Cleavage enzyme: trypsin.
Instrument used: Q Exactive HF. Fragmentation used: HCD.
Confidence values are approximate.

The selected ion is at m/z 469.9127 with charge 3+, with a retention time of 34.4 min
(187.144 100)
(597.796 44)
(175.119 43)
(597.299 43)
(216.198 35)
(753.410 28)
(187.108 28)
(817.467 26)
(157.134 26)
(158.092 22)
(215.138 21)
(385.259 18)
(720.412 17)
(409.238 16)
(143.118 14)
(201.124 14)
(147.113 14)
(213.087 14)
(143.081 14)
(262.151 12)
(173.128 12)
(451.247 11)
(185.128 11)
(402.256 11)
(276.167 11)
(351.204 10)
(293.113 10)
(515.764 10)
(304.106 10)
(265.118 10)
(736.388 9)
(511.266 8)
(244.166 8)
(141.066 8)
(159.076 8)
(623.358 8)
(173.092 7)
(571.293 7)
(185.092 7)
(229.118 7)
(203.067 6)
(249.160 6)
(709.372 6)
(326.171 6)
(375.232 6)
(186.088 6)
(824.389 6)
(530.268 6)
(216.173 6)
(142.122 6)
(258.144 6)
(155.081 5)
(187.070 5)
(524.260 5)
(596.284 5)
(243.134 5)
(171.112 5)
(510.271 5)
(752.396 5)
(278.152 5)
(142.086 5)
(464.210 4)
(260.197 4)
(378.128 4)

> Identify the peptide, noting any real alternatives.
TLYEAELADARR
Confidence in the match: 99%

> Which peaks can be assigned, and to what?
[(175.119, "y1"), (402.256, "y3"), (351.204, "y6^2"), (451.247, "y8^2"), (515.764, "y9^2"), (597.299, "y10^2"), (215.138, "b2"), (158.092, "y1-NH3"), (571.293, "y5-NH3"), (187.144, "a2"), (597.796, "y10^2 isotope")]

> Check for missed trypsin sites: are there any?
Yes: after R11 (1 in all).

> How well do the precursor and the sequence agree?
The m/z calculates to 469.9124, so the error is +0.6 ppm.

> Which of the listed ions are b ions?
b2.